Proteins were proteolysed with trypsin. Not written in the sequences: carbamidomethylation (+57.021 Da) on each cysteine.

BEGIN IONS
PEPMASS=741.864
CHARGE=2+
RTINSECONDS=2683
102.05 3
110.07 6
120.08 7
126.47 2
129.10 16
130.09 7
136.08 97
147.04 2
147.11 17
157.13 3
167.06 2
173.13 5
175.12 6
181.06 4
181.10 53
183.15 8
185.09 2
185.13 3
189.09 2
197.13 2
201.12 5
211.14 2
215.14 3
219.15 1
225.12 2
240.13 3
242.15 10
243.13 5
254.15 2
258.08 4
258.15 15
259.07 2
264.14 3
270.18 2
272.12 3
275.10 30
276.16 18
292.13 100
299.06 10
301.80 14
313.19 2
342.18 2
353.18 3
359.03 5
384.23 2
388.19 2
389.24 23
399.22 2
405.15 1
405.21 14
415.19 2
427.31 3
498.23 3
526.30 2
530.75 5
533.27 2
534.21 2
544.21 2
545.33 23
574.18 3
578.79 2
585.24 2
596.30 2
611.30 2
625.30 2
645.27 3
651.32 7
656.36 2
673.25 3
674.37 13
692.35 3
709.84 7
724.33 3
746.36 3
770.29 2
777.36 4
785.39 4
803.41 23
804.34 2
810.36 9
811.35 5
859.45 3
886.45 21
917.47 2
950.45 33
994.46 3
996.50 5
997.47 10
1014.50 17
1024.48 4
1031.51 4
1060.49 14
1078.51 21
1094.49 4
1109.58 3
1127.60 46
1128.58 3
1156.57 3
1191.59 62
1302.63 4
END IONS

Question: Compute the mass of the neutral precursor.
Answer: 1481.713 Da, where the mass equals 2 times (m/z − 1.00728).

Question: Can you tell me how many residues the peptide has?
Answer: Length: 12 residues.

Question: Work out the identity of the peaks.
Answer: 147.11 is y1 +K; 276.16 is y2 +E; 389.24 is y3 +I; 545.33 is y5 +GV; 674.37 is y6 +E; 803.41 is y7 +E; 950.45 is y8 +M[Oxidation]; 1078.51 is y9 +Q; 1191.59 is y10 +L; 596.30 is y10++; 292.13 is b2 +YQ; 405.21 is b3 +L; 533.27 is b4 +Q; 1094.49 is b9; 129.10 is y1-H2O; 130.09 is y1-NH3; 258.15 is y2-H2O; 656.36 is y6-H2O; 886.45 is y8-CH4SO; 1060.49 is y9-H2O; 530.75 is y9-H2O++; 1127.60 is y10-CH4SO; 1302.63 is y11-NH3; 651.32 is y11-H2O++; 275.10 is b2-NH3; 388.19 is b3-NH3; 264.14 is a2; 215.14 is internal IE-CO; 225.12 is internal IE-H2O; 242.15 is internal QL; 243.13 is internal IE; 270.18 is internal GVI; 399.22 is internal EGVI; 102.05 is imm(E); 136.08 is imm(Y)

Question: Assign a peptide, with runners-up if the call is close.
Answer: YQLQM[Oxidation]EEGVIEK
Probability: 99%
Other contenders: nothing close

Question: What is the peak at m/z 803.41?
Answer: What appears at m/z 803.41 is y7, namely the last 7 residues (EEGVIEK), charge 1+.

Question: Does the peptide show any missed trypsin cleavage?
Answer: Zero.

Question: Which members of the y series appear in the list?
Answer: y1, y2, y3, y5, y6, y7, y8, y9 and y10.